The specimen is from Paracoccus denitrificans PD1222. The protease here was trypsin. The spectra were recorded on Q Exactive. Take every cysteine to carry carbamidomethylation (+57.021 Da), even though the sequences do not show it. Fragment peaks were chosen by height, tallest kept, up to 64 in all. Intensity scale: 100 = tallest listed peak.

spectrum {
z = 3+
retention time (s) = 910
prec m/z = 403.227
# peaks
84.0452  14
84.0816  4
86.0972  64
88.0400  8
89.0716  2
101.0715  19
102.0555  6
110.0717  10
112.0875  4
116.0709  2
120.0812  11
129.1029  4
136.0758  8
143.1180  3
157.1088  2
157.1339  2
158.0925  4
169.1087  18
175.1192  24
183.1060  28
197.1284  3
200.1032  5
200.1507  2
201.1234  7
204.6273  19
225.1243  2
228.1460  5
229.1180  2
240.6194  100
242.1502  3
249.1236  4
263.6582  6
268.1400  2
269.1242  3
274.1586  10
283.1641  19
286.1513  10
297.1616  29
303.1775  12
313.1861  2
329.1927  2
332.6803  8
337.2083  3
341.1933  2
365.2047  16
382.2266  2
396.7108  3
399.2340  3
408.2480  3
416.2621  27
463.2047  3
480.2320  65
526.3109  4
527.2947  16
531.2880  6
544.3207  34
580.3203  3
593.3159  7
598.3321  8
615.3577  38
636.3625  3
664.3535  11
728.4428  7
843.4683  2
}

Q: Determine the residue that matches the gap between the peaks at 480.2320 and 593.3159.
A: The gap comes to 113.0839. The residue that fits is leucine or isoleucine (L/I), residue mass 113.0841.

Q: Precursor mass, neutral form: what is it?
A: 1206.659 Da, the result of (m/z minus 1.00728) times 3.

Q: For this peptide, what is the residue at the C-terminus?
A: Arginine, i.e. R.

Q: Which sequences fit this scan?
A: RAHDLAQLQR
P(correct): 99%
Alternative assignments: none found

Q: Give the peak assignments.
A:
175.1192,y1 +R
303.1775,y2 +Q
416.2621,y3 +L
544.3207,y4 +Q
615.3577,y5 +A
728.4428,y6 +L
843.4683,y7 +D
228.1460,b2 +RA
365.2047,b3 +H
183.1060,b3(2+)
480.2320,b4 +D
240.6194,b4(2+)
593.3159,b5 +L
297.1616,b5(2+)
664.3535,b6 +A
332.6803,b6(2+)
396.7108,b7(2+) +Q
157.1088,y1-H2O
158.0925,y1-NH3
286.1513,y2-NH3
399.2340,y3-NH3
526.3109,y4-H2O
527.2947,y4-NH3
598.3321,y5-NH3
463.2047,b4-NH3
200.1507,a2
337.2083,a3
636.3625,a6
200.1032,int AQ
201.1234,int DL-CO
229.1180,int DL
242.1502,int QL
313.1861,int LAQ
84.0452,imm Q-NH3
86.0972,imm L/I
88.0400,imm D
101.0715,imm Q
110.0717,imm H
112.0875,imm R-NH3